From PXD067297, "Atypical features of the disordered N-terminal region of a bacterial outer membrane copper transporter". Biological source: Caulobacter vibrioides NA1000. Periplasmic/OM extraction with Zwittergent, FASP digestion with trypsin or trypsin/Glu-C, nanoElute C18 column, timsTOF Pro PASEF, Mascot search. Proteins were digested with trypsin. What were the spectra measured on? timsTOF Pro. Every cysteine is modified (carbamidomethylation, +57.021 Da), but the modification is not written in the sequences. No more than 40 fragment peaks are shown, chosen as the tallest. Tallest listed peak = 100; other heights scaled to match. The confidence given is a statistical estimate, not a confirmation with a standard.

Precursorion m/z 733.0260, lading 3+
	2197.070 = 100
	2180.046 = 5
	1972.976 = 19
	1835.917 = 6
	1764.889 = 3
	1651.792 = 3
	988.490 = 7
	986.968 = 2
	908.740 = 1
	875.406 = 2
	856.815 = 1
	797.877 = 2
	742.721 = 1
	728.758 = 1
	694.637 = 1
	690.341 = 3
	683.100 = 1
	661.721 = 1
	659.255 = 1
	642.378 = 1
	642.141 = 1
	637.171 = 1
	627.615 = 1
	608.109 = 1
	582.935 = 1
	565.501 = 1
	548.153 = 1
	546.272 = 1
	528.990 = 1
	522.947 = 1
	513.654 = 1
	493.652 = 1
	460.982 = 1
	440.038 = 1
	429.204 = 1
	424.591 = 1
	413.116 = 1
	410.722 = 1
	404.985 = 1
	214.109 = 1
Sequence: SHHALGANSFIEDKDTGELR [high]
Modifications: none
Formula: C93H145N29O33
Calculated monoisotopic mass: 2196.0560 Da
Precursor error: +0.1 ppm
Backbone bonds with an ion: 7 of 19
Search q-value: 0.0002
Neutral mass: 2196.056 Da
Stretches of unproven order: S1-H2, A7-S9, F10-K14, D15-R20
Assigned peaks: 690.341: y6, 797.877: y14^2, 1651.792: y15, 1764.889: y16, 1835.917: y17, 1972.976: y18, 546.272: b5, 875.406: b9, 429.204: b9-H2O^2, 2197.070: prec